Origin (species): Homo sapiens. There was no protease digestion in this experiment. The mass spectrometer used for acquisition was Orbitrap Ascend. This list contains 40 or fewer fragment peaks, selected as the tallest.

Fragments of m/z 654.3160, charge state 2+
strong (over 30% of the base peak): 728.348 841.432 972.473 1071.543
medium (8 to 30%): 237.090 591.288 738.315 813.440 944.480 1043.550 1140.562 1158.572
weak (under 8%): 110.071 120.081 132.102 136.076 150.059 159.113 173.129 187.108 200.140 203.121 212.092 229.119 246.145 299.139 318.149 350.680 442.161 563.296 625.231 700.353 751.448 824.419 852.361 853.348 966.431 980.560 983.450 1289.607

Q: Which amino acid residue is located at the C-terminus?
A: It is methionine (M).

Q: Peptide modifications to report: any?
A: No reportable modification.

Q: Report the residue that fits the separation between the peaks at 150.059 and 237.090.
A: Gap 87.031: serine (S), residue mass 87.032.

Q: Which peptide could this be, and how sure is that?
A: RPSSYHIMVSM 99%

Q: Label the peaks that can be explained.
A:
150.059 y1
237.090 y2
591.288 b5
728.348 b6
841.432 b7
972.473 b8
1071.543 b9
1158.572 b10
318.149 y3-H2O
1140.562 b10-H2O
563.296 a5
700.353 a6
813.440 a7
944.480 a8
1043.550 a9
159.113 VS-CO internal
187.108 VS internal
110.071 imm(H)
136.076 imm(Y)

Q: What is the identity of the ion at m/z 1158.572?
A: The signal at m/z 1158.572 corresponds to b10, namely the first 10 residues (RPSSYHIMVS), charge 1+.

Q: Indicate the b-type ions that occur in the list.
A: b5, b6, b7, b8, b9 and b10.

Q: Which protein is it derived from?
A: Mucin-2 (MUC2, Q02817), residues 486 to 496.